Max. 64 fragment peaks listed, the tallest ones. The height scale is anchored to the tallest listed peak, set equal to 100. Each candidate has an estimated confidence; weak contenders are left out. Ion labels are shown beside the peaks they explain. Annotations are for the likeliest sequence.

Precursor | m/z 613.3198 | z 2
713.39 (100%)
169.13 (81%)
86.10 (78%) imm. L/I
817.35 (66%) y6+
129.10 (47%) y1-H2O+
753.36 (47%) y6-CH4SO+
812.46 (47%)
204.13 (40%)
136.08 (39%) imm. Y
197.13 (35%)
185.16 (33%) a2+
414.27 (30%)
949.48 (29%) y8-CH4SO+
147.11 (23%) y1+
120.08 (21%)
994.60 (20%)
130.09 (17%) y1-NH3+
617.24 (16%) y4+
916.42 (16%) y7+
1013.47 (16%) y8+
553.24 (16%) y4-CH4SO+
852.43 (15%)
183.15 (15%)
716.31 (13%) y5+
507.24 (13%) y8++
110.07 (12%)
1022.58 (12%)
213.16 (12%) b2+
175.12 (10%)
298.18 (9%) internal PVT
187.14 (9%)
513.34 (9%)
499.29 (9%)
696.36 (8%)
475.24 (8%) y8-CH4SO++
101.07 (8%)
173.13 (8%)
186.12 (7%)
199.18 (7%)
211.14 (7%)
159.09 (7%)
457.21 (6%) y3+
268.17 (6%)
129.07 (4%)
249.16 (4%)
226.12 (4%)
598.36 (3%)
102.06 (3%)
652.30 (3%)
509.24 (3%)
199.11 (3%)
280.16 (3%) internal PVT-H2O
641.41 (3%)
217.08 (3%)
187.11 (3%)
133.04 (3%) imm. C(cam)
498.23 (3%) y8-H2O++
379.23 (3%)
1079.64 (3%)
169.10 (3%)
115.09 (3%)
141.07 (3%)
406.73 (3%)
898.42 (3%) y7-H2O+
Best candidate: IVPVTVC(cam)M(ox)YK
Confidence: very high, 99%
Not ruled out: -
PTMs: carbamidomethylation on C7 and oxidation on M8 | Chemical formula: C55H92N12O15S2 | Precursor mass error: +0.3 ppm | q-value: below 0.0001 | Measured neutral mass: 1224.625 Da | Order not fixed by the main ion series: I1-V2, M8-Y9
Likely also present: RTGAIVDVPIGK, charge 2, m/z 613.37; its peaks: 204.13 y2+ | 414.27 y4+ | 499.29 b5+ | 513.34 y5+ | 598.36 b6+ | 713.39 b7+ | 812.46 b8+

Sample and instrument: Derived from Mytilus edulis. Experimental condition: material: digestive gland mitochondria; extract: phosphoprotein enrichment; treatment: normoxic control. Enzyme used for proteolysis: trypsin. Instrument used: Q Exactive.